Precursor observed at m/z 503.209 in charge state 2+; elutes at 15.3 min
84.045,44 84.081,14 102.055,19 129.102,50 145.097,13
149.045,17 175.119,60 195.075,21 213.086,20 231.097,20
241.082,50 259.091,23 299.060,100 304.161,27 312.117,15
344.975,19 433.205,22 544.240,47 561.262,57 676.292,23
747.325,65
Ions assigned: E-H2O immonium (84.045), a1 (102.055), y1 (175.119), a2 (231.097), b2-H2O (241.082), b2 (259.091), y2 (304.161), b3-H2O (312.117), y3 (433.205), y4-NH3 (544.240), y4 (561.262), y5 (676.292), y6 (747.325)
Potential peptides:
1) EEADQEER | near certain
Modified residues: none
Chemical formula: C38H60N12O20
Monoisotopic mass: 1004.4047 Da
Intensity explained: 65%
Bond coverage: 6 of 7
Measured neutral mass: 1004.403 Da
Order taken from the database: none

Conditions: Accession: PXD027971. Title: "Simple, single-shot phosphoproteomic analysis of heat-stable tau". Species in the dataset: Macaca mulatta and Rattus norvegicus. Experimental condition: material: dorsolateral prefrontal cortex; time: 7 years of age; age group: young; extract: heat-stable fraction, total lysate (unenriched). Digestion enzyme: trypsin. Instrument: Q Exactive.